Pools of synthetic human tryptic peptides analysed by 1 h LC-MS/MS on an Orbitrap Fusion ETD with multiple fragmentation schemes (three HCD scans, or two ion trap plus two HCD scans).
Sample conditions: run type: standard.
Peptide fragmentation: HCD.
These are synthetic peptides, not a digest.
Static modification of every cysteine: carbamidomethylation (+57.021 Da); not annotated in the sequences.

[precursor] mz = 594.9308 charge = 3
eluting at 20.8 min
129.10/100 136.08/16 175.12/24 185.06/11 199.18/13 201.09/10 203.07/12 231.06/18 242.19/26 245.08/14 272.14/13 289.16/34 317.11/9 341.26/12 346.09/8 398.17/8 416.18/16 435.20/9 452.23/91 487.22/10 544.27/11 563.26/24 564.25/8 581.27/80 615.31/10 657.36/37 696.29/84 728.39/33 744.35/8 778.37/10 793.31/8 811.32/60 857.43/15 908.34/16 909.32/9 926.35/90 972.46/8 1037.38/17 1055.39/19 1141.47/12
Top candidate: LKVGGSDAEDDDEYNR
Match confidence: 98%
Other possibilities: none close
Elemental formula: C72H111N21O32 | Precursor neutral mass: 1781.771 Da
Fragment assignments: 136.08 (imm Y), 175.12 (y1), 185.06 (internal SD-H2O), 201.09 (internal AE), 203.07 (internal SD), 231.06 (internal DD), 242.19 (b2), 245.08 (internal ED), 272.14 (y2-NH3), 289.16 (y2), 317.11 (internal GGSD), 341.26 (b3), 346.09 (internal DDD), 435.20 (y3-NH3), 452.23 (y3), 563.26 (y4-H2O), 581.27 (y4), 657.36 (b7), 696.29 (y5), 728.39 (b8), 793.31 (y6-H2O), 811.32 (y6), 857.43 (b9), 908.34 (y7-H2O), 909.32 (y7-NH3), 926.35 (y7), 972.46 (b10), 1037.38 (y8-H2O), 1055.39 (y8)